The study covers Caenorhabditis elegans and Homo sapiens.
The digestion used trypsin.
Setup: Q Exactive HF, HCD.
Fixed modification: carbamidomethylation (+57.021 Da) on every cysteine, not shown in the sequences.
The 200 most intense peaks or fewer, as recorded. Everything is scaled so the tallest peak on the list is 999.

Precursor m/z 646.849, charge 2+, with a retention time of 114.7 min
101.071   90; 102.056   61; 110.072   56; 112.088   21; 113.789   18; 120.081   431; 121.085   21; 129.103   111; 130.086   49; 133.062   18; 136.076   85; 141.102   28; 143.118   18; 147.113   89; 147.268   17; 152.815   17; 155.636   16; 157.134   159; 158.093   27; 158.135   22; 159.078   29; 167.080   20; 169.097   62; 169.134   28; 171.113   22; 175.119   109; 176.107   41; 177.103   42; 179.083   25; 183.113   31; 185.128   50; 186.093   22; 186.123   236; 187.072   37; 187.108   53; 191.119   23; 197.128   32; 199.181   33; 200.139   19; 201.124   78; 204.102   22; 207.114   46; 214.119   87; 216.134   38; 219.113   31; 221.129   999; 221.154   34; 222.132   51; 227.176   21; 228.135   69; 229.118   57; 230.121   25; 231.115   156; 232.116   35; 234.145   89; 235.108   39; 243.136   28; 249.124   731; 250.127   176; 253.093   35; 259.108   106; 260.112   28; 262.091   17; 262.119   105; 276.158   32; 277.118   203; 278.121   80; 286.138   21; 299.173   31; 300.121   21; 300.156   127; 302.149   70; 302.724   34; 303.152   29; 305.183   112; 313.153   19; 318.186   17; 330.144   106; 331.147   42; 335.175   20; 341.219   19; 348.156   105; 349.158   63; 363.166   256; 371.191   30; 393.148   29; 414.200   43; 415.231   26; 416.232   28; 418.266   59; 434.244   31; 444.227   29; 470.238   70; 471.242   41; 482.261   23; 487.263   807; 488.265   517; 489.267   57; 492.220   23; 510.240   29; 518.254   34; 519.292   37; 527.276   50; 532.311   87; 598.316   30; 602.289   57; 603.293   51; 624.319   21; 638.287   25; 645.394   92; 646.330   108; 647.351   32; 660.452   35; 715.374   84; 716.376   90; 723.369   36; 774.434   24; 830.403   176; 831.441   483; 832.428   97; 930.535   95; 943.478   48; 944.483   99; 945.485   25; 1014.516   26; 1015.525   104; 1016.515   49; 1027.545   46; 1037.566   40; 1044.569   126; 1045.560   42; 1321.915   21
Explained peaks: 102.056 = Imm-E, 120.081 = Imm-F, 121.085 = Imm-F iso1, 129.103 = y1-H2O, 130.086 = y1-NH3, 147.113 = y1, 157.134 = LA-CO internal, 158.135 = LA-CO internal iso1, 159.078 = AS internal, 185.128 = LA internal, 186.123 = NV-CO internal, 187.072 = GE internal, 200.139 = LN-CO internal, 214.119 = NV internal, 216.134 = y2-H2O, 221.129 = a2, 222.132 = a2 iso1, 228.135 = LN internal, 231.115 = b2-H2O, 232.116 = b2-H2O iso1, 234.145 = y2, 243.136 = EL internal, 249.124 = b2, 250.127 = b2 iso1, 262.119 = FN internal, 286.138 = VGE internal, 299.173 = NLA internal, 300.156 = GEL internal, 305.183 = y3, 335.175 = a3, 341.219 = LNL internal, 363.166 = b3, 414.200 = GELN internal, 416.232 = y8++, 418.266 = y4, 444.227 = b4-H2O, 532.311 = y5, 774.434 = y7, 1027.545 = y10-NH3, 1044.569 = y10
Peptide: TFNVGELNLASK
Confidence: 0.99
Not ruled out: none in contention
PTMs: none; Molecular formula: C57H93N15O19; Intensity explained: 45%; Backbone bonds with an ion: 9 of 11; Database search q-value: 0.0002; Protein: TransThyretin-Related family domain (ttr-30, Q22341); Residues: 122-133; Taxon: Caenorhabditis elegans; Neutral mass: 1291.683 Da; Order taken from the database: T1-F2, E6-L7
Likely also present: EFAIDLDPNTR (2+, m/z 645.82): 175.119 = y1, 277.118 = b2, 348.156 = b3, 487.263 = y4, 602.289 = y5, 715.374 = y6, 830.403 = y7, 1014.516 = y9